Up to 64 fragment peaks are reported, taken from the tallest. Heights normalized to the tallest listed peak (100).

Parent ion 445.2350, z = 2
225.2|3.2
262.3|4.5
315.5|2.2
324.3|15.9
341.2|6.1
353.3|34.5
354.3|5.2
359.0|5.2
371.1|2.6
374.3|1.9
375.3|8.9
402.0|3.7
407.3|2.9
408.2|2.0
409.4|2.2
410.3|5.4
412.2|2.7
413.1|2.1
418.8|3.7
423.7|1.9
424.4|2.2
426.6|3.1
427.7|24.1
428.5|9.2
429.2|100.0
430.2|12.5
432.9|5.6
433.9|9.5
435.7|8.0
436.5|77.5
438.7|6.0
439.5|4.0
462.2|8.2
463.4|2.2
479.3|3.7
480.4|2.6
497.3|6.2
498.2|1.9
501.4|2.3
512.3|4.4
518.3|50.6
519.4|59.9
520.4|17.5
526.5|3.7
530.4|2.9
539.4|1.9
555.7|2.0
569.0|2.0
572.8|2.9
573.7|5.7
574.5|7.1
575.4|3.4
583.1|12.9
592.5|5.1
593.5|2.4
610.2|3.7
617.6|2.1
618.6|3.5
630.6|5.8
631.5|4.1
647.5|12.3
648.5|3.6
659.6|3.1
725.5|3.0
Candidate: ELQGSIDK
Confidence in the match: almost certain, 99%
Modifications: none
Theoretical neutral mass: 888.4553 Da
Error: +0.2 ppm
Intensity explained: 42%
Cleavages seen: 5 of 7
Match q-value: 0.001
Source protein: Malate dehydrogenase (MDH1-1, D8RHW2)
Species: Selaginella moellendorffii
Neutral mass: 888.455 Da
Order not shown by the fragments: E1-L2, D7-K8
Ion assignments:
b2-H2O: 225.2
y2: 262.3
y6 2+: 324.3
b3-H2O: 353.3
y3: 375.3
b4-H2O: 410.3
p-H2O 2+: 436.5
y4: 462.2
y4 iso1: 463.4
b5-H2O: 497.3
b5-H2O iso1: 498.2
y5-H2O: 501.4
y5: 519.4
y5 iso1: 520.4
y6: 647.5
y6 iso1: 648.5
b7-H2O: 725.5

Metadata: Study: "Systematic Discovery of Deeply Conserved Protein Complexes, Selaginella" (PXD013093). Material from Selaginella moellendorffii was analysed. Conditions of this sample: run type: fraction series; material: green tissue; extract: native protein extract, size exclusion chromatography; fraction: SEC fraction 20. Digest: trypsin. Source instrument: Orbitrap Fusion Lumos. Expect fragment mass errors of up to 0.5 m/z.